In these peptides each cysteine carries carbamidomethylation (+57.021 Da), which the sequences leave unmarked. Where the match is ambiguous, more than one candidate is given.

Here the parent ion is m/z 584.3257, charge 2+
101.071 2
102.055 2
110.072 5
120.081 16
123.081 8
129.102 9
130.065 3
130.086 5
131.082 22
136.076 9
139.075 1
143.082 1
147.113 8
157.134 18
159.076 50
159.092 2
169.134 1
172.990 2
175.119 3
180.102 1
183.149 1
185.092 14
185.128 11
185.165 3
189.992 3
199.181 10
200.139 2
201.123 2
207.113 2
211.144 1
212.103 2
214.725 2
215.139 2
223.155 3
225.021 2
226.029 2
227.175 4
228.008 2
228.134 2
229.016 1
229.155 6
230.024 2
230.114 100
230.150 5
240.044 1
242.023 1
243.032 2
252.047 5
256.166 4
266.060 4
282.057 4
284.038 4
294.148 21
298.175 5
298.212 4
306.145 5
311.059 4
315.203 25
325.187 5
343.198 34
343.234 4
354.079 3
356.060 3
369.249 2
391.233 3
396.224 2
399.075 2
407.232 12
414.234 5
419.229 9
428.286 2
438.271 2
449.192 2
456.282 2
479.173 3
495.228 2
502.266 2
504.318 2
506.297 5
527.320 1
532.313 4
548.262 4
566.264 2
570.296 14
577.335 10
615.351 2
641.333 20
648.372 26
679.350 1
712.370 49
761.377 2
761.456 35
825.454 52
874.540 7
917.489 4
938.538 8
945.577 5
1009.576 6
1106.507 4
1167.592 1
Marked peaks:
mz,ion
147.113,y1
294.148,y2
407.232,y3
570.296,y4
641.333,y5
712.370,y6
825.454,y7
938.538,y8
1009.576,y9
159.076,b2
230.114,b3
343.198,b4
456.282,b5
527.320,b6
129.102,y1-H2O
130.086,y1-NH3
230.150,y2-CH4SO
343.234,y3-CH4SO
506.297,y4-CH4SO
577.335,y5-CH4SO
648.372,y6-CH4SO
761.456,y7-CH4SO
874.540,y8-CH4SO
945.577,y9-CH4SO
212.103,b3-H2O
325.187,b4-H2O
438.271,b5-H2O
131.082,a2
315.203,a4
428.286,a5
143.082,internal-AA
157.134,internal-AI-CO
185.128,internal-AI
199.181,internal-II-CO
227.175,internal-II
256.166,internal-AAI
298.212,internal-AII
306.145,internal-AAY
369.249,internal-AAII
419.229,internal-IAAY
495.228,internal-AYLM[Oxidation]
136.076,imm Y
Assignment: SAAIIAAYLM[Oxidation]K (confident, 99%)
Formula: C53H90N12O15S; Monoisotopic mass: 1166.6369 Da; Neutral mass: 1166.637 Da; Order not fixed by the main ion series: S1-A2

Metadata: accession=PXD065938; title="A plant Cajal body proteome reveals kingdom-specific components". Organism: Nicotiana benthamiana. Sample conditions: material: leaf; extract: streptavidin-enriched biotinylated proteins; treatment: biotin labelling; method: Q Exactive HF, top7; pooled peak list. enzyme=trypsin. Processing: isotope clusters collapsed and converted to charge 1; other peaks left as measured.